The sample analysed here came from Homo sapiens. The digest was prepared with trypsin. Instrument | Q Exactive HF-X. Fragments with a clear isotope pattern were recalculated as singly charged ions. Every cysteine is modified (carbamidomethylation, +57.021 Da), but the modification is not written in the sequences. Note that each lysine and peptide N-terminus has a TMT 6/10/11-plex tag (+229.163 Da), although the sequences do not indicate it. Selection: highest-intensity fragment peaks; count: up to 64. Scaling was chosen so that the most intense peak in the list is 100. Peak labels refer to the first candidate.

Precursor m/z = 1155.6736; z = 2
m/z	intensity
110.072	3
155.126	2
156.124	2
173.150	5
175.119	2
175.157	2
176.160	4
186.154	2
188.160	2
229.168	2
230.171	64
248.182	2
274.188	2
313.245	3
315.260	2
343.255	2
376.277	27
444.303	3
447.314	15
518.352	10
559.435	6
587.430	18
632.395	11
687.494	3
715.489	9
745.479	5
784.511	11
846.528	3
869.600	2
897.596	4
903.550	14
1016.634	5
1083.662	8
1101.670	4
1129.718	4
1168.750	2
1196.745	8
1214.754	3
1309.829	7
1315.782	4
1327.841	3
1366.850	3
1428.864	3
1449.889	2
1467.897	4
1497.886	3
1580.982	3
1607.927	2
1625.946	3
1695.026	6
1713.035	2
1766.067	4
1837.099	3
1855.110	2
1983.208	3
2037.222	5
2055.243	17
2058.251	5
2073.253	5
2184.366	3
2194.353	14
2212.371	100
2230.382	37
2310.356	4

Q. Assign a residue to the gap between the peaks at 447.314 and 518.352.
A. For a gap of 71.038, the match is alanine (A), with residue mass 71.037.

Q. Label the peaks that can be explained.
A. 376.277 y1 +K, 447.314 y2 +A, 518.352 y3 +A, 632.395 y4 +N, 745.479 y5 +L, 846.528 y6 +T, 903.550 y7 +G, 1016.634 y8 +I, 1129.718 y9 +L, 1315.782 y11 +GE, 1428.864 y12 +L, 587.430 b1 +K, 715.489 b2 +Q, 1497.886 y13-H3PO4, 1625.946 y14-H3PO4, 784.511 b3-H3PO4, 897.596 b4-H3PO4, 1083.662 b6-H3PO4, 1196.745 b7-H3PO4, 1309.829 b8-H3PO4, 1366.850 b9-H3PO4, 1467.897 b10-H3PO4, 1580.982 b11-H3PO4, 1695.026 b12-H3PO4, 1766.067 b13-H3PO4, 1837.099 b14-H3PO4, 559.435 a1, 687.494 a2, 2310.356 prec, 230.171 cleaved tag

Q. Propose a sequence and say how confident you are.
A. KQS[+79.9663]LGELIGTLNAAK - 99%

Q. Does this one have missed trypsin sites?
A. Total missed: 1 (after K1).

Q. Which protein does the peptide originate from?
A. Triosephosphate isomerase (TPI1, P60174), residues 19 to 33.

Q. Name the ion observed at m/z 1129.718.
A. The peak at m/z 1129.718 belongs to y9, i.e. the last 9 residues (LIGTLNAAK), charge 1+.